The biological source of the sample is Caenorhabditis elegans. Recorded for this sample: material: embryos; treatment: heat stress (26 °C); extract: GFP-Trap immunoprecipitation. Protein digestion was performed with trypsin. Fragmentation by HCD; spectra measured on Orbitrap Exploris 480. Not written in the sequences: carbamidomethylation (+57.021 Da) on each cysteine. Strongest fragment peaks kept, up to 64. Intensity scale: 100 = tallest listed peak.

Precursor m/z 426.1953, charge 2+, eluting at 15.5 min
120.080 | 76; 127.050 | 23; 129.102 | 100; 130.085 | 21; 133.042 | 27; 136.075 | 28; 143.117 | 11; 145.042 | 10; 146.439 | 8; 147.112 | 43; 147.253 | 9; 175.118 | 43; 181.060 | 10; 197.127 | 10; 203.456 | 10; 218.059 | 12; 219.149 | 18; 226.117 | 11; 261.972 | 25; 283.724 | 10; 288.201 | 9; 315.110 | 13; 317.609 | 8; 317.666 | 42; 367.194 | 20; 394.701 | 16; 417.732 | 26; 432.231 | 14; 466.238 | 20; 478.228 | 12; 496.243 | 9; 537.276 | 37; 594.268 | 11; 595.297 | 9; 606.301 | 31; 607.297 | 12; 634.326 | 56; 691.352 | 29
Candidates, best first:
1. CGPAGSFR	confident, 99%
Mods: only the fixed ones | Molecular formula: C35H54N12O11S | Monoisotopic mass: 850.3756 Da | Cleavages seen: 5 of 7 | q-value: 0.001 | Residues the ladder does not order: G5-F7
Ion assignments:
175.118: y1
466.238: y4
537.276: y5
634.326: y6
317.666: y6(2+)
691.352: y7
218.059: b2
315.110: b3
133.042: a1
226.117: internal-GPA
120.080: F immonium